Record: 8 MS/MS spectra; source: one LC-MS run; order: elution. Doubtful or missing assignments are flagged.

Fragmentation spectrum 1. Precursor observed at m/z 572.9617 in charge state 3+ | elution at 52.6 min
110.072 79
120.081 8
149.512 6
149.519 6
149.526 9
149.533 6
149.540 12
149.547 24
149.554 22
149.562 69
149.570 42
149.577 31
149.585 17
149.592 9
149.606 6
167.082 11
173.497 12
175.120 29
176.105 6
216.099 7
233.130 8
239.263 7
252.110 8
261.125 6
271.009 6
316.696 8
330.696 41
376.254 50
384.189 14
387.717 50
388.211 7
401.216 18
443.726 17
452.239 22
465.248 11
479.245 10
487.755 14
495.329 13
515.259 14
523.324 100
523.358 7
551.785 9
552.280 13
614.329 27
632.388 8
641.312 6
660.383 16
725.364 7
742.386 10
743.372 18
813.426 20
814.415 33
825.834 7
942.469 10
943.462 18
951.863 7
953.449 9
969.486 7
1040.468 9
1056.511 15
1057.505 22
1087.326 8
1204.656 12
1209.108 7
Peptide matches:
1) (+304.21)-AFHNEAQ(+0.98)VNPER [highly likely]
2) (+304.21)-AFHNEAQVNPER isolated at M+1 [less likely]
Fragment matches (first sequence): {"y1": 175.120, "y3": 401.216, "y4": 515.259, "y5": 614.329, "y6": 743.372, "y7": 814.415, "y8": 943.462, "y9": 1057.505, "b1": 376.254, "b2": 523.324, "b3": 660.383, "b3++": 330.696, "b4++": 387.717, "b5++": 452.239, "b6++": 487.755, "b7++": 552.280, "y3-NH3": 384.189, "y6-H2O": 725.364, "y9-NH3": 1040.468, "b5-NH3++": 443.726, "b6-NH3++": 479.245, "a2": 495.329, "a3": 632.388, "int(HN)": 252.110, "imm H": 110.072, "imm F": 120.081}

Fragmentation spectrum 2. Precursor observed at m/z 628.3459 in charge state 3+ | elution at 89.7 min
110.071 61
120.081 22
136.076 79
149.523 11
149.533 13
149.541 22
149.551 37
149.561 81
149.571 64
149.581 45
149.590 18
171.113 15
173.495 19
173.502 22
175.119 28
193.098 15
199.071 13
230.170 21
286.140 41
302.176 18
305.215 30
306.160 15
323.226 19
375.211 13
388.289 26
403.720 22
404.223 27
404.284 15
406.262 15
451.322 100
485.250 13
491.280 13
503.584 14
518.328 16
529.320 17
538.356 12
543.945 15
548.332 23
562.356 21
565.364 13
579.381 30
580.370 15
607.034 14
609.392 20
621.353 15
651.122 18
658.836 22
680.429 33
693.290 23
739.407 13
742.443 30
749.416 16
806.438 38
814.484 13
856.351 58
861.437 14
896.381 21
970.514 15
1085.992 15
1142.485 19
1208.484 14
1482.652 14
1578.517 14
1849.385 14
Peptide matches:
1) (+304.21)-TSQQGYVAYQK(+304.21) isolated at M+2 [highly likely]
Fragment matches: {"y1": 451.322, "y2": 579.381, "y3": 742.443, "b1": 406.262, "b3": 621.353, "b4": 749.416, "b5": 806.438, "y2-NH3": 562.356, "imm Y": 136.076, "intact tag": 305.215}

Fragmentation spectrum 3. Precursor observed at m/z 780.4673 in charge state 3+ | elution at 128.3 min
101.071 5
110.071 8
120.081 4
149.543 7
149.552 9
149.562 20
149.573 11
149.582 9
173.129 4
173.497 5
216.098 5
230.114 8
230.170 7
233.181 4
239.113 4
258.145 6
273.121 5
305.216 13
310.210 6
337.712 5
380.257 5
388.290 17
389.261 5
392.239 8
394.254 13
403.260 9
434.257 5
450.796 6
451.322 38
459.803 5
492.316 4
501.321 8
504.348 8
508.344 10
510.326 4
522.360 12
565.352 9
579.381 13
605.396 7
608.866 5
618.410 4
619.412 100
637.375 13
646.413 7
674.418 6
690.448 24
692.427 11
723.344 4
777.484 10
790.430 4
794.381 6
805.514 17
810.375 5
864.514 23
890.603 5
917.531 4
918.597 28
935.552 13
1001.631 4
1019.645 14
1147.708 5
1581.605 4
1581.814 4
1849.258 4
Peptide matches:
1) K(+304.21)ATSLLTQSGLASSAPAK(+304.21) [highly likely]
2) (+304.21)-KATSLLTQSGLASSAPAK(+304.21) [less likely]
Fragment matches (first sequence): {"y1": 451.322, "y2": 522.360, "y3": 619.412, "y3++": 310.210, "y4": 690.448, "y5": 777.484, "y6": 864.514, "y7": 935.552, "b2": 504.348, "b3": 605.396, "b4": 692.427, "b5": 805.514, "b5++": 403.260, "b6": 918.597, "b6++": 459.803, "b7": 1019.645, "b7++": 510.326, "b8": 1147.708, "b4-H2O": 674.418, "b4-H2O++": 337.712, "b5-H2O++": 394.254, "b6-H2O++": 450.796, "b7-H2O": 1001.631, "b7-H2O++": 501.321, "b8-H2O++": 565.352, "b9-H2O++": 608.866, "b10-H2O++": 637.375, "a6": 890.603, "int(QS)": 216.098, "int(TQ)": 230.114, "int(SGL)": 258.145, "int(QSG)": 273.121, "imm Q": 101.071, "intact tag": 305.216}

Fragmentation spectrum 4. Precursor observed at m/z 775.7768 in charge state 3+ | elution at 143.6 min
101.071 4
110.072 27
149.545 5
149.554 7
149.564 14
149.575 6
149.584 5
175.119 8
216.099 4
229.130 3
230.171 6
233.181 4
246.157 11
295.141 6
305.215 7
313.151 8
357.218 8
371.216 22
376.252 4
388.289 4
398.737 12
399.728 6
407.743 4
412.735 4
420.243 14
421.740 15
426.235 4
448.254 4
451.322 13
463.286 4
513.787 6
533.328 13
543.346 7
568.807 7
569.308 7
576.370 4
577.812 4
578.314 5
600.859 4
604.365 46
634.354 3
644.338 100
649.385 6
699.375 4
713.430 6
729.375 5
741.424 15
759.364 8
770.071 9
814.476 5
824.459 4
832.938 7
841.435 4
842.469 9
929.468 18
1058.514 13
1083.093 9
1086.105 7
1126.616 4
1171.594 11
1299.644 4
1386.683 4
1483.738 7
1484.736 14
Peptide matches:
1) (+304.21)-ASVSITFDN(+0.98)SDK(+304.21)K(+304.21) [more likely than not]
Fragment matches: {"y1": 451.322, "y4++": 543.346, "y5++": 600.859, "b1": 376.252, "b2": 463.286, "b4": 649.385, "intact tag": 305.215}

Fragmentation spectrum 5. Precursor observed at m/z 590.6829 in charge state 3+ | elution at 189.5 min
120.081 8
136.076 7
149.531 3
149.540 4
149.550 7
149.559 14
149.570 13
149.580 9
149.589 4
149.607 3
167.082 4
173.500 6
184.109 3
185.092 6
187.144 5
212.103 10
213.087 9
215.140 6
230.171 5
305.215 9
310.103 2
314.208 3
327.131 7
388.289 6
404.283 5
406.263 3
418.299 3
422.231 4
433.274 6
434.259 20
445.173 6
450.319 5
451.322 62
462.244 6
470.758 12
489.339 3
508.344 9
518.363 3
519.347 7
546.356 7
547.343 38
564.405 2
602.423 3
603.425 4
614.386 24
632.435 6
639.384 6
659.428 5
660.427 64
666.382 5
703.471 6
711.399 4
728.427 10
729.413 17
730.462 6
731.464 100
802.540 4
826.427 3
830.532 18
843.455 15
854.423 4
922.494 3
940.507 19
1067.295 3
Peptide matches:
1) (+304.21)-ELLAVPN(+0.98)NYK(+304.21) [more likely than not]
2) (+304.21)-ELLAVPNN(+0.98)YK(+304.21) [less likely]
Fragment matches (first sequence): {"y1": 451.322, "y2": 614.386, "y3": 728.427, "y4": 843.455, "y4++": 422.231, "y5": 940.507, "y5++": 470.758, "b1": 434.259, "b2": 547.343, "b3": 660.427, "b4": 731.464, "b5": 830.532, "y3-NH3": 711.399, "y4-NH3": 826.427, "y5-NH3++": 462.244, "a1": 406.263, "a2": 519.347, "a3": 632.435, "a4": 703.471, "a5": 802.540, "int(PN(+0.98)-CO)": 185.092, "int(PN(+0.98))": 213.087, "int(PN(+0.98)N)": 327.131, "imm Y": 136.076, "intact tag": 305.215}

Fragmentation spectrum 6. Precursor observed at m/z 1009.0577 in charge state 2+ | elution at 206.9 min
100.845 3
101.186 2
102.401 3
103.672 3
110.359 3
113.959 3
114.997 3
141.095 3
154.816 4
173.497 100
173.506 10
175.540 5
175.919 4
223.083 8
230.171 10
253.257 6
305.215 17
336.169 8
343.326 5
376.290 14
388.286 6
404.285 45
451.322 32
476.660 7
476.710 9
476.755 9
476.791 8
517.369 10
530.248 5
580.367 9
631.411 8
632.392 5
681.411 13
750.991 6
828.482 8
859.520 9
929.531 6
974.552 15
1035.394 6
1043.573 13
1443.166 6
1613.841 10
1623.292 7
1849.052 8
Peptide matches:
1) (+304.21)-VINLN(+0.98)DNTFTEK(+304.21) [more likely than not]
2) (+304.21)-VIN(+0.98)LNDNTFTEK(+304.21) [less likely]
Fragment matches (first sequence): {"y1": 451.322, "y2": 580.367, "y3": 681.411, "y4": 828.482, "y5": 929.531, "y6": 1043.573, "y11": 1613.841, "b1": 404.285, "b2": 517.369, "b3": 631.411, "b5": 859.520, "b6": 974.552, "a1": 376.290, "intact tag": 305.215}

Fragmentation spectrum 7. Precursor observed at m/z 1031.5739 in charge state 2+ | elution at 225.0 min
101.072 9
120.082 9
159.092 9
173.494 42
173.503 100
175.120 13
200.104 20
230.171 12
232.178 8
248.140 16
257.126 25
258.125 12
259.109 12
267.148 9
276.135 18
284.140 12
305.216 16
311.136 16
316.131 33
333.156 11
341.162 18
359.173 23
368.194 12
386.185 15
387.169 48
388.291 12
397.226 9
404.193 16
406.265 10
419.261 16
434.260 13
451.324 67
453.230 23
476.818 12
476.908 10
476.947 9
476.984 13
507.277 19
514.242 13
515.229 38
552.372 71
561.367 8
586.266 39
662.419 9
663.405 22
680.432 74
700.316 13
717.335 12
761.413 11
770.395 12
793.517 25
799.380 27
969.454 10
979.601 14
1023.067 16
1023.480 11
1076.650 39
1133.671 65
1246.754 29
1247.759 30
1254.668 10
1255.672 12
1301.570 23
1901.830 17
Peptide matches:
1) QFGAQANVIGPWIQTK(+304.21) [almost certain]
Fragment matches: {"y1": 451.324, "y2": 552.372, "y3": 680.432, "y4": 793.517, "y5": 979.601, "y6": 1076.650, "y7": 1133.671, "y8": 1246.754, "b2": 276.135, "b3": 333.156, "b4": 404.193, "b7": 717.335, "y3-H2O": 662.419, "y3-NH3": 663.405, "b2-H2O": 258.125, "b2-NH3": 259.109, "b3-NH3": 316.131, "b4-H2O": 386.185, "b4-NH3": 387.169, "b5-H2O": 514.242, "b5-NH3": 515.229, "b6-NH3": 586.266, "b7-NH3": 700.316, "b8-NH3": 799.380, "a1": 101.072, "a2": 248.140, "precursor-NH3++": 1023.067, "int(AQ)": 200.104, "int(GAQ)": 257.126, "int(PW)": 284.140, "int(GPW)": 341.162, "int(PWI)": 397.226, "imm F": 120.082, "imm W": 159.092, "intact tag": 305.216, "y8 M+1": 1247.759}

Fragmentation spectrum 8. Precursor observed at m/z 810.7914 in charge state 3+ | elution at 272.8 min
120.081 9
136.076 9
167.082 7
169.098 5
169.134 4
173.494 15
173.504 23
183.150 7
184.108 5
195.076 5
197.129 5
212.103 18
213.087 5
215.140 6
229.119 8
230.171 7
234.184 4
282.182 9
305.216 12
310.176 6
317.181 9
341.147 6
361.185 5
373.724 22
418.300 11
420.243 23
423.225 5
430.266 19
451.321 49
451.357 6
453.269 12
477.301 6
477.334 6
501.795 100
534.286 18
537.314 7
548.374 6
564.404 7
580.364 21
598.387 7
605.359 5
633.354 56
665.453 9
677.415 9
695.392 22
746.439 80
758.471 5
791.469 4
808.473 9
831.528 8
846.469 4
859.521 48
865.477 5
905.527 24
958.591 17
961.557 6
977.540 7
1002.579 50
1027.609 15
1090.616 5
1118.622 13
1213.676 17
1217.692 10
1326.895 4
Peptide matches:
1) (+304.21)-N(+0.98)NVLIVC(+57.02)VPNPPLDEK(+304.21) [highly likely]
Fragment matches: {"y1": 451.321, "y2": 580.364, "y3": 695.392, "y4": 808.473, "y5": 905.527, "y5++": 453.269, "y6": 1002.579, "y6++": 501.795, "y8": 1213.676, "b1": 420.243, "b2": 534.286, "b3": 633.354, "b4": 746.439, "b5": 859.521, "b6": 958.591, "b7": 1118.622, "b8": 1217.692, "a3": 605.359, "a5": 831.528, "int(VP-CO)": 169.134, "int(PN-CO)": 184.108, "int(VP)": 197.129, "int(PN)": 212.103, "int(LD)": 229.119, "int(PPLD)": 423.225, "intact tag": 305.216}

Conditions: Species of origin: Mus musculus. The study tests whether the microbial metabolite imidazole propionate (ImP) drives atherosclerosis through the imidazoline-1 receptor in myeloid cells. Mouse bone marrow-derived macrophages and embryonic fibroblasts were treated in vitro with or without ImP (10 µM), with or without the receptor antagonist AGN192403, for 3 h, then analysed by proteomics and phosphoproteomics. Proteins were subjected to digestion with trypsin. Tandem mass spectra were obtained on Orbitrap Fusion by means of HCD fragmentation.